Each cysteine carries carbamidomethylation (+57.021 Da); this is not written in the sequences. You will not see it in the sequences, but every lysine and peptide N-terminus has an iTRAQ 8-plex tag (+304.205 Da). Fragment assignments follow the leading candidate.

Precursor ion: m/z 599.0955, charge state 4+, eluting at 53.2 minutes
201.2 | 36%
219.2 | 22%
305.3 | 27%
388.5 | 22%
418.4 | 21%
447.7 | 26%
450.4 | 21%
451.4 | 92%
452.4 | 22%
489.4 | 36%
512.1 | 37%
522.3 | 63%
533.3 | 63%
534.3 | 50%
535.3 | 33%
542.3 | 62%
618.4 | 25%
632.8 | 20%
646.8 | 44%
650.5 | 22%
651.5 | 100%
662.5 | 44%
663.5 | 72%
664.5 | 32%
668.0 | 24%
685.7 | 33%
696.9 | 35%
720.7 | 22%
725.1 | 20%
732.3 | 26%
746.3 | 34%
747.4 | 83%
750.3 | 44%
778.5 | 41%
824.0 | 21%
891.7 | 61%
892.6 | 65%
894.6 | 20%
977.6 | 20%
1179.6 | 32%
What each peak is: 451.4 y(1), 452.4 y(1) isotope, 489.4 b(2), 512.1 b(6)²⁺, 522.3 y(2), 618.4 b(3), 651.5 y(3), 685.7 y(7)²⁺, 747.4 b(4), 750.3 y(8)²⁺, 824.0 y(9)²⁺, 894.6 b(5)
Candidate sequences:
  AIEEFESSLKEAK (confidence 99%)
Modifications: only the fixed ones
Molecular formula: C86[13C]21H177N24[15N]3O33
Calculated mass: 2392.3618 Da
Mass error: -3.7 ppm
Intensity explained: 37%
Neutral mass: 2392.353 Da
Order not fixed by the main ion series: A1-I2, S7-K10

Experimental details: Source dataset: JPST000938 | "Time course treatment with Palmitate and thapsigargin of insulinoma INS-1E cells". Sample species: Rattus rattus. The sample: material: INS-1E insulinoma cells; strain: INS-1E. Proteins were proteolysed with trypsin. Data were collected with CID fragmentation on LTQ Orbitrap Velos. Fragment m/z values are accurate only to about 0.5.